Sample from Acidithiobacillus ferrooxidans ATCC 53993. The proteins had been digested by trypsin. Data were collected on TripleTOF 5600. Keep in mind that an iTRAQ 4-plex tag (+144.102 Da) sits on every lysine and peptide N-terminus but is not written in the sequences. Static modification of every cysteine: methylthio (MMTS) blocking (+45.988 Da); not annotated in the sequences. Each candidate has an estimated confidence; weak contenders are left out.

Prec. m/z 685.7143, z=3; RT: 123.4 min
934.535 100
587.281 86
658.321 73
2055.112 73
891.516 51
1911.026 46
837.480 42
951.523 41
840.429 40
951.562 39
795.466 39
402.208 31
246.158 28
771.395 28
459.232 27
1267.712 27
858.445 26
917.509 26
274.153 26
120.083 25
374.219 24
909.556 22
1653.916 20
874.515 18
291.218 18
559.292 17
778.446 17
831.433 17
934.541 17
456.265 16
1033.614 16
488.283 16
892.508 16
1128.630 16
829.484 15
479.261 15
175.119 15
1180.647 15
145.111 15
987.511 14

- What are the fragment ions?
  b5	587.281
b6	658.321
y17^2	891.516
y7-NH3	837.480
b8-H2O	840.429
y8	951.562
b3	402.208
y2	246.158
b4	459.232
y11-NH3	1267.712
b8	858.445
b1	274.153
immonium F	120.083
a3	374.219
y15	1653.916
a5	559.292
y8-NH3	934.541
y9-NH3	1033.614
y4	488.283
y1	175.119
b9-H2O	987.511

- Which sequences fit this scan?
  EGAGQALSFVPPLRELAR
Probability correct: 0.99

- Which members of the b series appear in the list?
  b1, b3, b4, b5, b6 and b8.